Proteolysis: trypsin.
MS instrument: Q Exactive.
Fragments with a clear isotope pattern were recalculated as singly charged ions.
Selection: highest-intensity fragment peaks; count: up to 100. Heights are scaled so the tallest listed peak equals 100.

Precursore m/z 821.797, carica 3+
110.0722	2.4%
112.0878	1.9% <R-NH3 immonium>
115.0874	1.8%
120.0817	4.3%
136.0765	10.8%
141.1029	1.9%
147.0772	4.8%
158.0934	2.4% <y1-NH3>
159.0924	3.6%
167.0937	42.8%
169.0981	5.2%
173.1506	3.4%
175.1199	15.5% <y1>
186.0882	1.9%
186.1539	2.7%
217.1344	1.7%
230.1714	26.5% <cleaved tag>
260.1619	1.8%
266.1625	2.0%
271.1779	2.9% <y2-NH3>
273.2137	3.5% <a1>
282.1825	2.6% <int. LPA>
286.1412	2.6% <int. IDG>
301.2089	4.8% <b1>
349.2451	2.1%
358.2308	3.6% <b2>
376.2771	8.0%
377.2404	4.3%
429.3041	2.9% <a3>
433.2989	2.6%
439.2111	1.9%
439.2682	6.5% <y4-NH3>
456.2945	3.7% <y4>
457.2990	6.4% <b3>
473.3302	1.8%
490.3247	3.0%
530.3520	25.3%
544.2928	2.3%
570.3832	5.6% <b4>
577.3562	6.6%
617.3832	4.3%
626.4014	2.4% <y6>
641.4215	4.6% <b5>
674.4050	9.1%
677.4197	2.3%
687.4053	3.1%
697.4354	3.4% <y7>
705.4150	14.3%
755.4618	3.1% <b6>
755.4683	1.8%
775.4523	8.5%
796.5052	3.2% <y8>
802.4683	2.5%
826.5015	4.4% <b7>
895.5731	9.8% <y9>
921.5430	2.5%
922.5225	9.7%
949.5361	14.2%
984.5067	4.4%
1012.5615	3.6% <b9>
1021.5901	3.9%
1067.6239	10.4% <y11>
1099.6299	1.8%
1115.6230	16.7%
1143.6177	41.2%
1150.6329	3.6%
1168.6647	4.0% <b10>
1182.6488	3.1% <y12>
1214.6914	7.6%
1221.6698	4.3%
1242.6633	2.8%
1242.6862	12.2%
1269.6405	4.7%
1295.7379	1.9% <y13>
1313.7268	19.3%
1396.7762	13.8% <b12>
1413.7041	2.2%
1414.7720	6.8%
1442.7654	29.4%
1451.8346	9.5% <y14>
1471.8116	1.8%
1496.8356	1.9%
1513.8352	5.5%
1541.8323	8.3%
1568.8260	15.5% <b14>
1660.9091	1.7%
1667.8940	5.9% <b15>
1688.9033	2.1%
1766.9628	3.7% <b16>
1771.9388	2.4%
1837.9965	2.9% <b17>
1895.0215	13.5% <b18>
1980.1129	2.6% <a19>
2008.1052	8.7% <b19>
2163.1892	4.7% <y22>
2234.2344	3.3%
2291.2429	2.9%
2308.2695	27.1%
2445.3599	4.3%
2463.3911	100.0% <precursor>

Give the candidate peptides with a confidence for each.
[TMT6plex]-AGVLANAADRIDGDVVAGLPALR, 0.99